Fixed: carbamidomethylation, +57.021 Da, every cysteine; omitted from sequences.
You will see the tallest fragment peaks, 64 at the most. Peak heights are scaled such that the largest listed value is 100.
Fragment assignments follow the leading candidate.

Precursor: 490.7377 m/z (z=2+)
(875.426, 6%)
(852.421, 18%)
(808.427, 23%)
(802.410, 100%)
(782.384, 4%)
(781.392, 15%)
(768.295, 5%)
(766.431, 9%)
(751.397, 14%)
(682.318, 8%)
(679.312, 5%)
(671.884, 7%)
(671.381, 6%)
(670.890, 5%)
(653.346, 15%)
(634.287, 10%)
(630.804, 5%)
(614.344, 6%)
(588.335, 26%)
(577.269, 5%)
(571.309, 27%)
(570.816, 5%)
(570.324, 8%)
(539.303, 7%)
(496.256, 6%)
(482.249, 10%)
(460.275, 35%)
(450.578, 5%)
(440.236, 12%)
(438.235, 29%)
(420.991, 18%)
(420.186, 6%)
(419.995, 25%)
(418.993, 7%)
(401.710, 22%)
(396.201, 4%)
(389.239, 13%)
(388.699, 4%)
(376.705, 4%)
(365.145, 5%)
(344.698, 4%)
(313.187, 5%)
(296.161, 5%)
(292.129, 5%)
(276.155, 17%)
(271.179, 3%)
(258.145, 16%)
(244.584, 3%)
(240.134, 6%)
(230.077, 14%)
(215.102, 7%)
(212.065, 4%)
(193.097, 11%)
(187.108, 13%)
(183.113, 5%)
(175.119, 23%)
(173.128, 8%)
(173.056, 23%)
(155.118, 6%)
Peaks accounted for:
276.155 → y2 +EK
389.239 → y3 +L
460.275 → y4 +A
588.335 → y5 +Q
751.397 → y6 +Y
173.056 → b2 +DG
230.077 → b3 +G
258.145 → y2-H2O
570.324 → y5-H2O
571.309 → y5-NH3
396.201 → y7-NH3++
212.065 → b3-H2O
313.187 → internal-QAL
420.186 → internal-GYQA
Candidate sequences:
- DGGYQALEK, 99%
Modified residues: none; Chemical formula: C42H65N11O16; Theoretical neutral mass: 979.4611 Da; Error: -0.2 ppm; Matched intensity: 29%; Backbone bonds with an ion: 6 of 8; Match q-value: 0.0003; Taxon: Aquifex aeolicus; Precursor neutral mass: 979.461 Da; Stretches of unproven order: D1-G2, E8-K9
Likely also present: KAVADWYK/2 at m/z 490.76, with y3 496.256, y5 682.318, y6 781.392, y7 852.421

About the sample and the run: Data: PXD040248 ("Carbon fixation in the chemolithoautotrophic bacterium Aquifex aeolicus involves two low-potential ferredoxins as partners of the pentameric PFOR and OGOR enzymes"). Sample from Aquifex aeolicus. Digest: trypsin. Which instrument and fragmentation? Q Exactive and HCD.